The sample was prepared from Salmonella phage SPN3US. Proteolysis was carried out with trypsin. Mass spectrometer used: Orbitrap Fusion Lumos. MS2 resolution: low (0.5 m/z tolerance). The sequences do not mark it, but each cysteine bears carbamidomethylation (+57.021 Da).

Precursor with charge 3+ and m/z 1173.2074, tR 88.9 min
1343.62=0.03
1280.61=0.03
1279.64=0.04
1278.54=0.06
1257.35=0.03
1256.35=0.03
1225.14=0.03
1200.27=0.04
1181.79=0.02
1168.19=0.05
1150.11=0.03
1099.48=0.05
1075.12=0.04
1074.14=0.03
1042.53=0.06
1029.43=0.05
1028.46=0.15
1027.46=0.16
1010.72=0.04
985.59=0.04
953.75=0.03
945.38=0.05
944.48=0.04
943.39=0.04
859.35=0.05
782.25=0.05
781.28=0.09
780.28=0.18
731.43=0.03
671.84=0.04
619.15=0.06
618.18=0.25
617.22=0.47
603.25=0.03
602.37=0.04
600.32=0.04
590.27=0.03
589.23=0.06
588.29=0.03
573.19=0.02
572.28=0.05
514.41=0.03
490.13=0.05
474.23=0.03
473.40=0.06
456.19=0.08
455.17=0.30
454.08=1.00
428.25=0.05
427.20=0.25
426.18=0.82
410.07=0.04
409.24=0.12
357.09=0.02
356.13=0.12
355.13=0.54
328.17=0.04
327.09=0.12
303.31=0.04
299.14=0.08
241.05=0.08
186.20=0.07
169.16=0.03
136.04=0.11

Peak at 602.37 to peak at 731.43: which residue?
With a residue mass of 129.04, glutamate (E) matches the gap of 129.06.

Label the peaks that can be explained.
303.31 y2
473.40 y4
602.37 y5
731.43 y6
1027.46 y10
514.41 y10^2
671.84 y13^2
1074.14 y19^2
241.05 b2
355.13 b3
454.08 b4
617.22 b5
780.28 b6
943.39 b7
327.09 a3
426.18 a4
589.23 a5
1343.62 a11
136.04 Y immonium
356.13 b3 13C
455.17 b4 13C
618.18 b5 13C
781.28 b6 13C

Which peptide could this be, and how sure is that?
(-17.03)-QENVYYYITTLNENYHM(+15.99)PAM(+15.99)PAGAEEGIRK (confident)

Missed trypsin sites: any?
Number missed: 1, directly after R29.

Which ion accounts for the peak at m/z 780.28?
m/z 780.28, ion b6, the first 6 residues (QENVYY), charge 1+.

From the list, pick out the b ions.
b2, b3, b4, b5, b6 and b7.

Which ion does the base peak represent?
Assignment for m/z 454.08: b4, i.e. the first 4 residues (QENV), charge 1+.